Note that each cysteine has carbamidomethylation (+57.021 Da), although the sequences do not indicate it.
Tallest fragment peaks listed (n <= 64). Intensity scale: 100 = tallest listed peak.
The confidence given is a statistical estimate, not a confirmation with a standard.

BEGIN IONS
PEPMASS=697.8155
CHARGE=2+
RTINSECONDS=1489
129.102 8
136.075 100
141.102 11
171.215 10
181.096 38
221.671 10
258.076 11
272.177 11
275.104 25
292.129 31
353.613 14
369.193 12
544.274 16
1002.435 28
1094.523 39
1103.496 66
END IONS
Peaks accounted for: y4 at 544.274, y8 at 1002.435, y9 at 1103.496, b2 at 292.129, y1-H2O at 129.102, b2-NH3 at 275.104, immonium Y at 136.075
Candidate: YQTTNENYSFK - 90%
Mods: none; Molecular formula: C62H87N15O22; Monoisotopic mass: 1393.6150 Da; Matched intensity: 64%; Protein's organism: Saccharomyces cerevisiae; Neutral mass: 1393.616 Da; Order not shown by the fragments: Y1-Q2, T4-N7, Y8-K11

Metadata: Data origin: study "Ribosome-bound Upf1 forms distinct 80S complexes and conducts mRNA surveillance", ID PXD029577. Sample species: Saccharomyces cerevisiae. The sample: method: Orbitrap Fusion Lumos, C-terminal FLAG tag dataset. Enzyme used for proteolysis: trypsin.